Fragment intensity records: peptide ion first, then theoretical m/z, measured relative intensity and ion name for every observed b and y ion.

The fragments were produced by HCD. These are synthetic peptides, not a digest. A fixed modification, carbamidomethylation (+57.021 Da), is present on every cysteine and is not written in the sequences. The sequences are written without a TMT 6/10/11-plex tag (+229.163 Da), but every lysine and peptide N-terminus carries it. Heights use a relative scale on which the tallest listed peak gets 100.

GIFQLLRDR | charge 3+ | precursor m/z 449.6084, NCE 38
175.119|87.0 y1
223.627|2.0 y3²⁺
280.169|5.0 y4²⁺
287.192|19.0 b1
290.146|16.0 y2
336.711|4.0 y5²⁺
400.276|100.0 b2
400.741|4.0 y6²⁺
446.247|2.0 y3
474.275|12.0 y7²⁺
529.340|7.0 b7²⁺
530.817|5.0 y8²⁺
547.344|54.0 b3
559.331|15.0 y4
586.853|30.0 b8²⁺
672.415|3.0 y5
675.403|27.0 b4
788.487|6.0 b5
800.474|1.0 y6
901.571|2.0 b6

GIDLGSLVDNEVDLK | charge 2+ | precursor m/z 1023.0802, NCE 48
287.192|47.0 b1
376.276|27.0 y1
400.276|17.0 b2
489.360|30.0 y2
515.303|100.0 b3
604.387|6.0 y3
628.387|11.0 b4
685.408|18.0 b5
703.455|2.0 y4
772.440|24.0 b6
885.524|7.0 b7
946.541|2.0 y6
984.593|3.0 b8
1099.620|4.0 b9
1213.663|2.0 b10
1342.705|1.0 b11

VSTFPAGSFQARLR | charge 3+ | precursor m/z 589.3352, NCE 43
175.119|50.0 y1
258.174|3.0 y4²⁺
288.203|13.0 y2
322.204|2.0 y5²⁺
329.239|34.0 b1
395.738|5.0 y6²⁺
416.271|43.0 b2
439.254|4.0 y7²⁺
444.304|2.0 y3
467.764|4.0 y8²⁺
503.283|5.0 y9²⁺
515.341|5.0 y4
517.318|100.0 b3
551.809|27.0 y10²⁺
625.344|9.0 y11²⁺
643.400|5.0 y5
664.387|66.0 b4
675.867|2.0 y12²⁺
719.383|10.0 y13²⁺
739.901|3.0 b12²⁺
761.440|2.0 b5
790.468|2.0 y6
796.443|2.0 b13²⁺
832.477|4.0 b6
877.500|2.0 y7
889.498|3.0 b7
934.522|6.0 y8
976.530|3.0 b8
1005.559|5.0 y9
1102.612|11.0 y10
1249.680|1.0 y11

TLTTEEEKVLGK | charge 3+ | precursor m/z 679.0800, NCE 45
331.218|100.0 b1
376.276|32.0 y1
433.297|77.0 y2
444.302|50.0 b2
501.857|10.0 y5²⁺
545.350|36.0 b3
546.381|72.0 y3
566.379|8.0 y6²⁺
630.900|4.0 y7²⁺
645.450|36.0 y4
646.397|18.0 b4
695.421|4.0 y8²⁺
695.895|21.0 b8²⁺
745.429|10.0 b9²⁺
745.945|8.0 y9²⁺
775.440|32.0 b5
796.469|6.0 y10²⁺
801.971|2.0 b10²⁺
853.011|3.0 y11²⁺
904.482|34.0 b6
1002.708|3.0 y5
1033.525|30.0 b7
1389.835|2.0 y8
1390.783|3.0 b8
1490.883|2.0 y9

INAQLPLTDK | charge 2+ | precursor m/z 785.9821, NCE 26
343.254|29.0 b1
376.276|67.0 y1
457.297|14.0 b2
458.289|2.0 y6²⁺
491.303|9.0 y2
528.334|14.0 b3
592.350|11.0 y3
656.393|44.0 b4
705.434|2.0 y4
769.477|83.0 b5
802.487|100.0 y5
866.530|1.0 b6
915.571|23.0 y6
979.614|6.0 b7
1043.630|9.0 y7
1080.661|5.0 b8
1114.667|9.0 y8
1195.688|39.0 b9
1228.710|28.0 y9

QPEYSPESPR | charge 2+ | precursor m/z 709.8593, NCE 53
175.119|54.7 y1
272.172|38.9 y2
358.229|100.0 b1
359.204|30.5 y3
455.282|4.2 b2
488.246|2.1 y4
584.324|28.4 b3
585.299|12.6 y5
672.331|3.2 y6
747.387|7.4 b4
834.419|3.2 b5
835.394|5.3 y7
1061.490|2.1 y9